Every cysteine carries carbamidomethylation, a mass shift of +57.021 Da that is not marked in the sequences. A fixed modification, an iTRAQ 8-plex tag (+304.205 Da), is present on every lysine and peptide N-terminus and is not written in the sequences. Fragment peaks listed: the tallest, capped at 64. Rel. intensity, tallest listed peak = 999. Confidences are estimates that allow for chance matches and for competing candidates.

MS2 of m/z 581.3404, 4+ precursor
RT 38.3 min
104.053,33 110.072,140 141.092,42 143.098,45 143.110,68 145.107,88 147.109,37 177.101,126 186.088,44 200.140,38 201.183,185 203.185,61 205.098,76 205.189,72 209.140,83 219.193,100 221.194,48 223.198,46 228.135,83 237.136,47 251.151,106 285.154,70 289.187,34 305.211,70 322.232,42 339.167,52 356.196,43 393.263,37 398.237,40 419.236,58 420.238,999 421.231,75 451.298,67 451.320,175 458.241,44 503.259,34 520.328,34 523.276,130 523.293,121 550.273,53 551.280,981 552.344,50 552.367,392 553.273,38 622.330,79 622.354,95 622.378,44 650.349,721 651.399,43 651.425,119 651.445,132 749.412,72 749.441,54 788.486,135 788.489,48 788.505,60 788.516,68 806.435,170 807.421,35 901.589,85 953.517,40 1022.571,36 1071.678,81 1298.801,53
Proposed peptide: DMVVGFANLGILHVTK
Confidence in the match: 99%
Runners-up: none in contention
Theoretical neutral mass: 2321.3391 Da | Measured neutral mass: 2321.332 Da
Explained peaks:
104.053: immonium M
110.072: immonium H
177.101: int GF-28
186.088: int AN
200.140: int NL-28
205.098: int GF
209.140: int HV-28
228.135: int NL
237.136: int HV
251.151: int LH
285.154: int NLG
305.211: tag ion
398.237: int NLGI
420.238: b1
451.298: y5^2
451.320: y1
523.293: a2
551.280: b2
552.367: y2
622.354: a3
650.349: b3
651.425: y3
749.412: b4
788.489: y4
806.435: b5
901.589: y5
953.517: b6
1071.678: y7
1298.801: y9

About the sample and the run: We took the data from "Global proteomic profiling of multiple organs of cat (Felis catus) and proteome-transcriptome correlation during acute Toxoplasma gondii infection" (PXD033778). The sample was obtained from Felis catus. Experimental condition: time: 7 days post-infection. Proteolysis: trypsin. Instrument = TripleTOF 5600.